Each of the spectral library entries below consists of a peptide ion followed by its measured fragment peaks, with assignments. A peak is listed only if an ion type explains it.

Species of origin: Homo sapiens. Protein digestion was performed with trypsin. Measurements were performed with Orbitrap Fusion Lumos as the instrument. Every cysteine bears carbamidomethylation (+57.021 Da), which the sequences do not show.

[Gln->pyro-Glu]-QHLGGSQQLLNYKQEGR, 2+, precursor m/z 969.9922
[175.119,7] <y1> | [221.104,25] <a2> | [232.141,30] <y2> | [249.099,100] <b2> | [334.188,7] <a3> | [361.184,18] <y3> | [362.183,35] <b3> | [419.204,23] <b4> | [443.226,3] <int. KQEG> | [448.231,3] <a5> |
[471.232,3] <y4-18> | [472.216,6] <y4-17> | [476.226,23] <b5> | [489.242,29] <y4> | [535.263,6] <a6> | [545.248,17] <b6-18> | [563.259,11] <b6> | [617.338,27] <y5> | [663.320,3] <a7> | [673.307,13] <b7-18> |
[691.317,18] <b7> | [763.377,3] <y6-17> | [780.401,35] <y6> | [789.407,11] <y14^2> | [791.383,5] <a8> | [801.365,5] <b8-18> | [802.356,5] <b8-17> | [819.376,40] <b8> | [837.436,3] <y15-17^2> | [845.949,11] <y15^2> |
[877.419,10] <y7-17> | [894.445,46] <y7> | [904.465,6] <a9> | [914.455,4] <b9-18> | [915.441,4] <b9-17> | [932.460,27] <b9> | [960.995,10] <p-18^2> | [961.485,27] <p-17^2> | [990.504,6] <y8-17> | [1007.529,44] <y8> |
[1045.544,12] <b10> | [1103.588,4] <y9-17> | [1120.613,31] <y9> | [1159.589,9] <b11> | [1231.650,8] <y10-17> | [1248.672,23] <y10> | [1322.653,5] <b12> | [1359.709,6] <y11-17> | [1376.730,12] <y11> | [1463.764,8] <y12> |
[1520.787,8] <y13> | [1560.787,6] <b14-18> | [1577.808,19] <y14> | [1690.890,3] <y15>
Confidence: 0.99